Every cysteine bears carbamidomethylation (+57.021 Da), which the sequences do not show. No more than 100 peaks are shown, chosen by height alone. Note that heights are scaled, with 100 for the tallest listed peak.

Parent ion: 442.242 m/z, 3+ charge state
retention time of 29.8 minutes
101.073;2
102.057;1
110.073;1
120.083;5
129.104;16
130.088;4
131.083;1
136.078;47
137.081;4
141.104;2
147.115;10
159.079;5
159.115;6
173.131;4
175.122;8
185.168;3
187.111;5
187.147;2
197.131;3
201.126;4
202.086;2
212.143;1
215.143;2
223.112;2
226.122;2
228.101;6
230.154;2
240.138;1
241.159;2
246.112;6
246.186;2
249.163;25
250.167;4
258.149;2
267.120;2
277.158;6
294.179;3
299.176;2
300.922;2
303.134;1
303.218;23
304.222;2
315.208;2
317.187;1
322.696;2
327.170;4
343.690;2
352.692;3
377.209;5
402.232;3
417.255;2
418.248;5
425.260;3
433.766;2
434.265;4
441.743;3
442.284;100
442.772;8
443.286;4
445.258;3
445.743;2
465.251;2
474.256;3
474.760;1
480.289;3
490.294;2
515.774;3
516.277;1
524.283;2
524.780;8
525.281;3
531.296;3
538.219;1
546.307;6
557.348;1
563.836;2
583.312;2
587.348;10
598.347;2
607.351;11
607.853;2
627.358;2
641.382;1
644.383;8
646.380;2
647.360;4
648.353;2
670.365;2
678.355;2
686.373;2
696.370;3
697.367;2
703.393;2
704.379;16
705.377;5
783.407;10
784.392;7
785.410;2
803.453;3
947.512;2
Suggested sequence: YLTGSVGTGAN[+0.9840]KR
ID confidence: secure
Also possible: none found
Molecular formula: C56H93N17O20 | Cleavages seen: 10 of 12 | Protein: Peptidoglycan binding domain protein (BN424_mp0035, A0A1Z5AWZ2) | Location: 57-69 | Precursor neutral mass: 1323.704 Da
Peak labels:
136.078  imm(Y)
137.081  imm(Y)+i
175.122  y1
228.101  internal TGS-H2O
240.138  internal VGT-H2O
246.112  internal TGS
249.163  a2
250.167  a2+i
258.149  internal VGT
277.158  b2
303.218  y2
304.222  y2+i
343.690  y7-H2O²⁺
352.692  y7²⁺
402.232  y8²⁺
418.248  y3
445.743  y9²⁺
465.251  y10-H2O²⁺
474.256  y10²⁺
474.760  y10²⁺+i
515.774  y11-H2O²⁺
516.277  y11-H2O²⁺+i
524.780  y11²⁺
525.281  y11²⁺+i
546.307  y5
647.360  y6
678.355  b7
686.373  y7-H2O
704.379  y7
705.377  y7+i
803.453  y8
947.512  y10

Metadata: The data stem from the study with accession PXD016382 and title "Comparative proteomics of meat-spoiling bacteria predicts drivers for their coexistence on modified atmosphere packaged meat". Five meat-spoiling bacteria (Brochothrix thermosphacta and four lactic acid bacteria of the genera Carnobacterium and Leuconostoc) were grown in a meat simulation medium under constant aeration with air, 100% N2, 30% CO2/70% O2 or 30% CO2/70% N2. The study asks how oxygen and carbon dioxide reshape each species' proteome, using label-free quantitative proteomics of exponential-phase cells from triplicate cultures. The proteins had been digested by trypsin. The measurements used Q Exactive HF-X as the mass spectrometer and HCD for fragmentation.